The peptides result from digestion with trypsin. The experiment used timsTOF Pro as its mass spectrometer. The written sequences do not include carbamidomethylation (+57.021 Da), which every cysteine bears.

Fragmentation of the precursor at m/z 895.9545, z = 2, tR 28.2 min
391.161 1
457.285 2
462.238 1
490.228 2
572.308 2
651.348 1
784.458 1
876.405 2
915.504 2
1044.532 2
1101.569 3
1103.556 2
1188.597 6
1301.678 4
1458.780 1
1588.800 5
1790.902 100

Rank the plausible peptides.
TTMGVISGEMLVDGKPR
Certainty: high, 99%
Runners-up: none in contention

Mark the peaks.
[(1790.902, "prec"), (1188.597, "y11"), (1588.800, "y15"), (1301.678, "y12"), (1101.569, "y10"), (572.308, "y5"), (490.228, "b5"), (457.285, "y4"), (876.405, "b9"), (915.504, "y8"), (1044.532, "y9"), (391.161, "b4"), (784.458, "y7"), (651.348, "y12^2+")]

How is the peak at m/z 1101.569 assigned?
The signal at m/z 1101.569 is annotated y10: the last 10 residues (GEMLVDGKPR), charge 1+.

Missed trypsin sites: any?
The peptide contains none.

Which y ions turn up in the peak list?
y4, y5, y7, y8, y9, y10, y11, y12 and y15.